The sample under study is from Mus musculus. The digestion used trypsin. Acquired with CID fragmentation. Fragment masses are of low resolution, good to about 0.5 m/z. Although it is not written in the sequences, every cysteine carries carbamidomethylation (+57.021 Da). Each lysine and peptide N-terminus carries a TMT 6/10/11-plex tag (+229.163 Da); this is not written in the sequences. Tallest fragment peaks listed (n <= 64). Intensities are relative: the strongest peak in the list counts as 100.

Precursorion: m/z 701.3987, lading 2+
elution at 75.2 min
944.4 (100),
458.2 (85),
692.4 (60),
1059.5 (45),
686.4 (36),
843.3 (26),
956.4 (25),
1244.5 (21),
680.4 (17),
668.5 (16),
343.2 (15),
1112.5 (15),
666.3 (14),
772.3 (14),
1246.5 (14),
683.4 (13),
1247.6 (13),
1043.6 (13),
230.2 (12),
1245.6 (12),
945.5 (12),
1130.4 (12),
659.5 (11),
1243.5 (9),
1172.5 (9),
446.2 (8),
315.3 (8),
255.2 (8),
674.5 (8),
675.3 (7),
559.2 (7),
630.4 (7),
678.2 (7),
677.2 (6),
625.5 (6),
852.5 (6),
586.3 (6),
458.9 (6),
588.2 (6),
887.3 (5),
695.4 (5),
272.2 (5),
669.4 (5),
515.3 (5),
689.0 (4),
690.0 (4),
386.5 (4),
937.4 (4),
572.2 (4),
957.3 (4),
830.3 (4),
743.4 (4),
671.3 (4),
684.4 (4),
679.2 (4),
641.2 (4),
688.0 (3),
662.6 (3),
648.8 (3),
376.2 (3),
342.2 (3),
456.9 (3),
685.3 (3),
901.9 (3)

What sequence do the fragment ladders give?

Precursor m/z 701.3987 at 2+ works out to 1400.783 Da neutral mass.

Start at 19.018 (water plus a proton) and follow the y series from the C-terminus:
y2 272.2: +253.2 = possibly P + R
y4 446.2: +174.0 = possibly S + S
y5 559.2: +113.0 = L/I
y6 630.4: +71.2 = A
y7 743.4: +113.0 = L/I
y8 830.3: +86.9 = S
y9 887.3: +57.0 = G
y10 944.4: +57.1 = G
y11 1059.5: +115.1 = D
Whole peptide (MH+) minus the last y ion: 342.3 = L/I with the terminal +229.16

b ladder (N-terminus first), start = proton (1.007):
b1 343.2: +342.2 = L/I with the terminal +229.16
b2 458.2: +115.0 = D
b3 515.3: +57.1 = G
b4 572.2: +56.9 = G
b5 659.5: +87.3 = S
b6 772.3: +112.8 = L/I
b7 843.3: +71.0 = A
b8 956.4: +113.1 = L/I
b9 1043.6: +87.2 = S
b10 1130.4: +86.8 = S
Remaining mass between the last b ion and MH+ - H2O: 253.4 = possibly P + R

These steps get as far as LDGGSLALSS(253.2 Da), leaving the gaps open. Leu and Ile weigh the same, so both are written L.

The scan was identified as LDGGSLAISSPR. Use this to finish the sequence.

- PR: calculated 253.154, observed 253.2
The whole peptide comes to 1400.783 Da, against 1400.783 measured.

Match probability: 0.99
Matched peaks: 272.2 y2 | 315.3 a1 | 342.2 y3-NH3 | 343.2 b1 | 446.2 y4 | 458.2 b2 | 515.3 b3 | 559.2 y5 | 572.2 b4 | 630.4 y6 | 641.2 b5-H2O | 659.5 b5 | 692.4 prec-H2O++ | 743.4 y7 | 772.3 b6 | 830.3 y8 | 843.3 b7 | 887.3 y9 | 944.4 y10 | 945.5 y10 iso1 | 956.4 b8 | 957.3 b8 iso1 | 1043.6 b9 | 1059.5 y11 | 1112.5 b10-H2O | 1130.4 b10